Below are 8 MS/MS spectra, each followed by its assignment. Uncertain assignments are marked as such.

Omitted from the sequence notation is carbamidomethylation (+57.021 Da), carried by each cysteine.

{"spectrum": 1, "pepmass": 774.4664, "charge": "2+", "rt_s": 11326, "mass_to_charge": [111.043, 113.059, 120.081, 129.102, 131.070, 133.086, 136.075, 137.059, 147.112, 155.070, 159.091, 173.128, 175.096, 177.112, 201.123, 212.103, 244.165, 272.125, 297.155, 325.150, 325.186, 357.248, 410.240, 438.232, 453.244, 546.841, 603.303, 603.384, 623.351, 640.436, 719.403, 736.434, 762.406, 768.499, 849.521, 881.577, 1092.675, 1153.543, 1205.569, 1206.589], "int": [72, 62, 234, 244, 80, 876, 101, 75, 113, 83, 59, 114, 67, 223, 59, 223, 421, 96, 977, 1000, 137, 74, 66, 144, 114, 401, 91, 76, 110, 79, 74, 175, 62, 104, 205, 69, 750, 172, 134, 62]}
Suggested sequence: QGGVLPNIQAVLLPK isolated at M+1 - 55% or Q[Deamidated]GGVLPNIQAVLLPK - 35%
Either deamidation, or the instrument picked a heavier isotope.
Fragment assignments (top candidate): 129.102 (y1-H2O), 147.112 (y1), 244.165 (y2), 325.150 (b4-NH3), 325.186 (internal-LPN), 357.248 (y3), 438.232 (b5-NH3), 453.244 (internal-PNIQ), 546.841 (y10++), 603.384 (y11++), 623.351 (internal-PNIQAV), 640.436 (y6), 762.406 (b8-NH3), 768.499 (y7), 881.577 (y8), 1092.675 (y10)

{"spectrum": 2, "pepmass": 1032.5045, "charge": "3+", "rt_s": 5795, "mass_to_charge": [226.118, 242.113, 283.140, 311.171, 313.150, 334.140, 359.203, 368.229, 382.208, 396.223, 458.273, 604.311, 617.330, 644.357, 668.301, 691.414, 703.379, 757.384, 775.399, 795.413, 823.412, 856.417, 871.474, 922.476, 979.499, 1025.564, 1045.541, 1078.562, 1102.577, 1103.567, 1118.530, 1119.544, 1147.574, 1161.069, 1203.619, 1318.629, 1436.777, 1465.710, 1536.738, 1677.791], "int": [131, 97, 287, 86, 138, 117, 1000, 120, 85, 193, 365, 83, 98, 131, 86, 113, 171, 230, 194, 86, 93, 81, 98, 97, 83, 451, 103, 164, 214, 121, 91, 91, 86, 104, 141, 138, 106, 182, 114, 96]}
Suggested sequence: FGEIGLGTPPQN[Deamidated]FTVAFDTGSSNLWVPSR - 55% or FGEIGLGTPPQ[Deamidated]NFTVAFDTGSSNLWVPSR - 35%
Too few site-determining ions to place the modification firmly.
Fragment assignments (top candidate): 226.118 (internal-PQ), 334.140 (b3), 359.203 (y3), 458.273 (y4), 617.330 (b6), 644.357 (y5), 757.384 (b8-H2O), 775.399 (b8), 871.474 (y7), 1045.541 (y9), 1102.577 (y10), 1161.069 (y21++), 1203.619 (y11), 1318.629 (y12), 1465.710 (y13), 1536.738 (y14)

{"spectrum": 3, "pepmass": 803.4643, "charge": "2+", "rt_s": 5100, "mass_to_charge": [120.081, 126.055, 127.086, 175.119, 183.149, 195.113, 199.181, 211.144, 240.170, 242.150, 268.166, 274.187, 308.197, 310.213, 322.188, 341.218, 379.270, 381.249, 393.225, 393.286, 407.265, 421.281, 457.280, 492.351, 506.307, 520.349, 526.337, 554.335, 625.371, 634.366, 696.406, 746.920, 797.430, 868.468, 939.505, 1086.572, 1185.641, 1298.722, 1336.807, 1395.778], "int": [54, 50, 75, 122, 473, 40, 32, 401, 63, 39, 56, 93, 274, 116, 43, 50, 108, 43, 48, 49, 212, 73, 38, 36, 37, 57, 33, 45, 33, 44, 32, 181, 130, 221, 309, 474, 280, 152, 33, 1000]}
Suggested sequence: LPPLVFAAYQLAFR - 99%
Mods: none; Calculated monoisotopic mass: 1604.9079 Da; Share of listed intensity explained: 88%; Backbone bonds with an ion: 13 of 13
Fragment assignments: 120.081 (Imm-F), 175.119 (y1), 183.149 (a2), 195.113 (internal-PP), 211.144 (b2), 242.150 (internal-QL), 308.197 (b3), 310.213 (internal-PLV), 322.188 (y2), 393.225 (y3), 393.286 (a4), 407.265 (internal-PPLV), 421.281 (b4), 457.280 (internal-PLVF), 492.351 (a5), 506.307 (y4), 520.349 (b5), 554.335 (internal-PPLVF), 625.371 (internal-PPLVFA), 634.366 (y5), 746.920 (y13++), 797.430 (y6), 868.468 (y7), 939.505 (y8), 1086.572 (y9), 1185.641 (y10), 1298.722 (y11), 1395.778 (y12)

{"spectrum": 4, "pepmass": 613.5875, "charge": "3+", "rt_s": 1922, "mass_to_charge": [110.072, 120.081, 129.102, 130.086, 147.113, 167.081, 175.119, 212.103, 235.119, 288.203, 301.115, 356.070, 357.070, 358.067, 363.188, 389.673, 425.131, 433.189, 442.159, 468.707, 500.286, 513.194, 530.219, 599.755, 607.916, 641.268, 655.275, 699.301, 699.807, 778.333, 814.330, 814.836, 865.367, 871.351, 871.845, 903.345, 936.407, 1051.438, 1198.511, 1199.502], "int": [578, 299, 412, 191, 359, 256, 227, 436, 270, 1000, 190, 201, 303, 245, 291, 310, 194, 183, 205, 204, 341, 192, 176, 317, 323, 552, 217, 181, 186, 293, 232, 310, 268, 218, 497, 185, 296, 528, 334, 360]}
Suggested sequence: PNDDAQFDASHYDSEK - 99%
Mods: none; Calculated monoisotopic mass: 1837.7391 Da; Share of listed intensity explained: 63%; Backbone bonds with an ion: 11 of 15
Fragment assignments: 110.072 (Imm-H), 120.081 (Imm-F), 129.102 (y1-H2O), 130.086 (y1-NH3), 147.113 (y1), 212.103 (b2), 363.188 (y3), 389.673 (y6++), 425.131 (b4-NH3), 433.189 (y7++), 442.159 (b4), 468.707 (y8++), 513.194 (b5), 599.755 (y10++), 607.916 (parent-NH3+++), 655.275 (y11-NH3++), 699.301 (y12++), 699.807 (y12++ isotope), 778.333 (y6), 814.330 (y14++), 814.836 (y14++ isotope), 865.367 (y7), 871.351 (y15++), 903.345 (b8), 936.407 (y8), 1051.438 (y9), 1198.511 (y10)

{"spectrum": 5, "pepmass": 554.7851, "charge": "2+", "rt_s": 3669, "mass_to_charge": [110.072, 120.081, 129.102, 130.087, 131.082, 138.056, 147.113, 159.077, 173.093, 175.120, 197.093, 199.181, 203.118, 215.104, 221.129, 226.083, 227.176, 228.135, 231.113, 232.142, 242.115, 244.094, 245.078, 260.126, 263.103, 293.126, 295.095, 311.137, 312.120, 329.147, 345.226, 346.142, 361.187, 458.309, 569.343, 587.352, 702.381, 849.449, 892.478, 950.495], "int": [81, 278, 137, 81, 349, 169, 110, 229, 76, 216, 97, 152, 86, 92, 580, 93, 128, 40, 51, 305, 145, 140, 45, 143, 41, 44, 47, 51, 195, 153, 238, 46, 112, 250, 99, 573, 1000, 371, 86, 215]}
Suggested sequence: SATFDELIGR - 99%
Mods: none; Calculated monoisotopic mass: 1107.5560 Da; Share of listed intensity explained: 66%; Backbone bonds with an ion: 8 of 9
Fragment assignments: 120.081 (Imm-F), 131.082 (a2), 159.077 (b2), 173.093 (internal-AT), 175.120 (y1), 199.181 (internal-LI-CO), 227.176 (internal-LI), 232.142 (y2), 242.115 (b3-H2O), 245.078 (internal-DE), 260.126 (b3), 263.103 (internal-FD), 345.226 (y3), 458.309 (y4), 569.343 (y5-H2O), 587.352 (y5), 702.381 (y6), 849.449 (y7), 950.495 (y8)

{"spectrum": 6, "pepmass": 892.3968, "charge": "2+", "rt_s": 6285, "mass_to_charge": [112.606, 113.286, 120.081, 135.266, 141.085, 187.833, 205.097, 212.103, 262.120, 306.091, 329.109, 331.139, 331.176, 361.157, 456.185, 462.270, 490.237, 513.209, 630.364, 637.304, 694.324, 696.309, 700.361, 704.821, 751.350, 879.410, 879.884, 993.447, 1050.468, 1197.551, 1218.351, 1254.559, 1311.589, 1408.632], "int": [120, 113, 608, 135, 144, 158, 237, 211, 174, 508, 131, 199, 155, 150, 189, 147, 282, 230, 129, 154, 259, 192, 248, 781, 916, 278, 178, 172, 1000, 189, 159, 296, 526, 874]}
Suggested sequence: FGGNPGGFGNQGGFGNSRG - 99%
Mods: none; Calculated monoisotopic mass: 1782.7822 Da; Share of listed intensity explained: 74%; Backbone bonds with an ion: 13 of 18
Fragment assignments: 120.081 (Imm-F), 205.097 (b2), 212.103 (internal-NP), 262.120 (b3), 456.185 (b5-NH3), 490.237 (y5), 513.209 (b6-NH3), 637.304 (y6), 694.324 (y7), 696.309 (y15-NH3++), 704.821 (y15++), 751.350 (y8), 879.410 (y9), 993.447 (y10), 1050.468 (y11), 1197.551 (y12), 1254.559 (y13), 1311.589 (y14), 1408.632 (y15)

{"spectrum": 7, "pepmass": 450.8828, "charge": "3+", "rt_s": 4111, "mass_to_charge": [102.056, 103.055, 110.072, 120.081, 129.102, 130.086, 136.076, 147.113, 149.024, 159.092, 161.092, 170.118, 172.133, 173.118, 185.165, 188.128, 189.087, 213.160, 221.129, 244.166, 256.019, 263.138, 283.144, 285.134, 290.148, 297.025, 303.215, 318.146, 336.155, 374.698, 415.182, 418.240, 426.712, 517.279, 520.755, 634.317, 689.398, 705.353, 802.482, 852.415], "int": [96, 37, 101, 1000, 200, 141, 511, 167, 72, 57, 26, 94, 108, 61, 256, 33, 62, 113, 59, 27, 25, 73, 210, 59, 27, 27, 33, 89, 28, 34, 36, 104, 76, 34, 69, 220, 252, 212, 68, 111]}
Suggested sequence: FYSTFATDDRK - 99%
Mods: none; Calculated monoisotopic mass: 1349.6252 Da; Share of listed intensity explained: 65%; Backbone bonds with an ion: 7 of 10
Fragment assignments: 120.081 (Imm-F), 129.102 (y1-H2O), 130.086 (y1-NH3), 136.076 (Imm-Y), 147.113 (y1), 161.092 (internal-ST-CO), 189.087 (internal-ST), 283.144 (a2), 303.215 (y2), 318.146 (internal-STF-H2O), 336.155 (internal-STF), 418.240 (y3), 426.712 (y7++), 520.755 (y9++), 634.317 (y5), 705.353 (y6), 852.415 (y7)

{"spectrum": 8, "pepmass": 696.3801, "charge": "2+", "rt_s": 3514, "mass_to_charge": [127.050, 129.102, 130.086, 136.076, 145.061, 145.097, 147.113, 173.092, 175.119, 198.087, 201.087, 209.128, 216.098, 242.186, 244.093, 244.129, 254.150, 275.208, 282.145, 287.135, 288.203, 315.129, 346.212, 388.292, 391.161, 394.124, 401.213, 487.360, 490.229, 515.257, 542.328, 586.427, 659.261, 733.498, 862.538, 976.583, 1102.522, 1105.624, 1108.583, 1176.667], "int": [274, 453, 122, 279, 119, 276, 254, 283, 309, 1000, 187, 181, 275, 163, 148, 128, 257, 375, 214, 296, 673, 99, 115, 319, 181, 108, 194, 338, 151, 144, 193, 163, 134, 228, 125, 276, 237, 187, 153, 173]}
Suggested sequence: [Carbamyl]-TAAENEFVVLKK - 99%
Mods: carbamylation on the N-terminus; Calculated monoisotopic mass: 1390.7456 Da; Share of listed intensity explained: 63%; Backbone bonds with an ion: 11 of 11
Fragment assignments: 129.102 (y1-H2O), 130.086 (y1-NH3), 145.061 (b1), 147.113 (y1), 173.092 (internal-AE-CO), 198.087 (b2-H2O), 201.087 (internal-AE), 216.098 (b2), 242.186 (internal-LK), 244.093 (internal-EN), 275.208 (y2), 287.135 (b3), 315.129 (internal-AEN), 346.212 (internal-FVV), 388.292 (y3), 391.161 (internal-NEF), 487.360 (y4), 490.229 (internal-NEFV), 586.427 (y5), 659.261 (b6), 733.498 (y6), 862.538 (y7), 976.583 (y8), 1105.624 (y9), 1176.667 (y10)

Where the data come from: Organism: Homo sapiens. Fragment ions were generated by HCD.